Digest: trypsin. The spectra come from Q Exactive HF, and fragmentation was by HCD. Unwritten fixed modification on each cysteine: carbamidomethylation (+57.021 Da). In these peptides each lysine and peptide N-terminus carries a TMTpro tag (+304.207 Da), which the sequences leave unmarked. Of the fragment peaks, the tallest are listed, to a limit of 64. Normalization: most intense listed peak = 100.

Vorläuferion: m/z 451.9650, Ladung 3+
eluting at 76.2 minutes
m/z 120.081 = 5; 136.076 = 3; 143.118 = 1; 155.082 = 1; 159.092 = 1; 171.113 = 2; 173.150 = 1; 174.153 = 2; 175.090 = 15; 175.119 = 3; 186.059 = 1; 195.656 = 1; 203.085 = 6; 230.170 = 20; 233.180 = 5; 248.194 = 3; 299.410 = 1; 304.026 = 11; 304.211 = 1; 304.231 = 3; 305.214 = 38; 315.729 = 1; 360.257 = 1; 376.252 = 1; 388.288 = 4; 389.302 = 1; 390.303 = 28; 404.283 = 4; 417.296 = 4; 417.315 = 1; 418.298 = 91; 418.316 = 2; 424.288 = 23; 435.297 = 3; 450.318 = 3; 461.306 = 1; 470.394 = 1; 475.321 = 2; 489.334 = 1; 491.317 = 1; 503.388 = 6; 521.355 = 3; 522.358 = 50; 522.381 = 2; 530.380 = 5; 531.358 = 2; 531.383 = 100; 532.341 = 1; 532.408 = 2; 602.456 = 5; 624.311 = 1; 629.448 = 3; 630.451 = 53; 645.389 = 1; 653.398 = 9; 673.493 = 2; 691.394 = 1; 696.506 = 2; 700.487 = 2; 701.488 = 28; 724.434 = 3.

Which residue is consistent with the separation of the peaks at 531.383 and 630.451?
The separation is 99.068, consistent with valine (V) at residue mass 99.068.

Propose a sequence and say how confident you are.
IIVAMAK
Probability correct: 95%

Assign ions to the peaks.
| m/z | ion |
|---|---|
| 522.358 | y2 |
| 653.398 | y3 |
| 724.434 | y4 |
| 418.298 | b1 |
| 531.383 | b2 |
| 630.451 | b3 |
| 701.488 | b4 |
| 390.303 | a1 |
| 503.388 | a2 |
| 602.456 | a3 |
| 673.493 | a4 |
| 143.118 | internal VA-28 |
| 171.113 | internal VA |
| 175.090 | internal AM-28 |
| 203.085 | internal AM |
| 305.214 | intact tag |

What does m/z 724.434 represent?
m/z 724.434 is assigned as y4, that is, the last 4 residues (AMAK), charge 1+.

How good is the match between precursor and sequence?
The error is +1.5 ppm, given a calculated m/z of 451.9643.

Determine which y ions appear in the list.
y2, y3 and y4.

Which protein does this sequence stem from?
Enoyl-CoA hydratase, mitochondrial (Echs1, P14604), residues 235 to 241.